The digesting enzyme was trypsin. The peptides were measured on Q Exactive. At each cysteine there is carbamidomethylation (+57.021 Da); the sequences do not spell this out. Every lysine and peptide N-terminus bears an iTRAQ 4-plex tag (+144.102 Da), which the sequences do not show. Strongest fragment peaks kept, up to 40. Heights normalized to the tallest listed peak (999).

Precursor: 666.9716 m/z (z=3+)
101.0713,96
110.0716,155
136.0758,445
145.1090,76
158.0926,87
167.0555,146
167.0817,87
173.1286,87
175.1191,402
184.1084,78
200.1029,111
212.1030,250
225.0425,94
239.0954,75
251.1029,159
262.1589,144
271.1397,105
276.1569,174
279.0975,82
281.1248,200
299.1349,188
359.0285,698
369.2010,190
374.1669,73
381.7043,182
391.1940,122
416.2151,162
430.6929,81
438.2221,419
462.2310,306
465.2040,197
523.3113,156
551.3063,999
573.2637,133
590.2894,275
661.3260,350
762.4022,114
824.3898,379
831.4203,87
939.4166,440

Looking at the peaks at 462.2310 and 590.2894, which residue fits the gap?
The gap is 128.0584, which matches glutamine (Q), residue mass 128.0586.

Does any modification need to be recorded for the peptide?
Yes, list phosphorylation on S3.

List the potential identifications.
SHS[Phospho]LPNSLDYAQASER 98%

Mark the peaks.
175.12	y1
391.19	y3
462.23	y4
590.29	y5
661.33	y6
824.39	y7
939.42	y8
369.20	b2
430.69	b6(2+)
158.09	y1-17
374.17	y3-17
573.26	y5-17
438.22	b3-98
551.31	b4-98
276.16	b4-98(2+)
762.40	b6-98
381.70	b6-98(2+)
465.20	b7-18(2+)
184.11	PN-28 internal
200.10	AQ internal
212.10	PN internal
251.10	DY-28 internal
271.14	AQA internal
279.10	DY internal
281.12	PNS-18 internal
299.13	PNS internal
101.07	imm Q
110.07	imm H
136.08	imm Y
145.11	intact tag